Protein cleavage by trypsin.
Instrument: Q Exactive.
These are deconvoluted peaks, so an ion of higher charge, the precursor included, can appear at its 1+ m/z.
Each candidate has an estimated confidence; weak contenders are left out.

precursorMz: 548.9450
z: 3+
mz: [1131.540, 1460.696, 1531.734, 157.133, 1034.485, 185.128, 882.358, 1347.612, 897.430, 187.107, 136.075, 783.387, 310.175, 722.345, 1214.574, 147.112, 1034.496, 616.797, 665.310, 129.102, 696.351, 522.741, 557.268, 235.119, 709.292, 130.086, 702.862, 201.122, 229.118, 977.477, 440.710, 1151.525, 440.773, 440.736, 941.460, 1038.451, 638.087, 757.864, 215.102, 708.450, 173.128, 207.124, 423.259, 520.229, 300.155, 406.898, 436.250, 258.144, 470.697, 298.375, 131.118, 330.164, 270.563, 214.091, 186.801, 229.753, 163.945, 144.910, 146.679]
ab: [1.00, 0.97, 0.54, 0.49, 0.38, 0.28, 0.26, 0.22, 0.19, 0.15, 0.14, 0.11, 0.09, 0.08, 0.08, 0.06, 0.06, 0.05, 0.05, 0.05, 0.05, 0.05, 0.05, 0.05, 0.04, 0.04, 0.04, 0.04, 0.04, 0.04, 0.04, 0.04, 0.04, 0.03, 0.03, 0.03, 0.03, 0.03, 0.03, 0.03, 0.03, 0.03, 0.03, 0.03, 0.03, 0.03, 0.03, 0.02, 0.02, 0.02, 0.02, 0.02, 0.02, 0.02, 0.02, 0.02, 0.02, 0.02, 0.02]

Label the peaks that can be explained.
147.112 y1, 310.175 y2, 423.259 y3, 696.351 y6, 783.387 y7, 897.430 y8, 1034.485 y9, 1131.540 y10, 616.797 y11++, 1347.612 y12, 1460.696 y13, 1531.734 y14, 185.128 b2, 129.102 y1-H2O, 130.086 y1-NH3, 557.268 y10-H2O++, 1214.574 y11-H2O, 665.310 y12-H2O++, 722.345 y13-NH3++, 757.864 y14-NH3++, 157.133 a2, 201.122 int. LD-CO, 207.124 int. PH-CO, 229.118 int. LD, 235.119 int. PH, 300.155 int. ALD, 330.164 int. LDT, 136.075 imm(Y)

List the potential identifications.
1. LALDTPHNSGSELYK (very strong)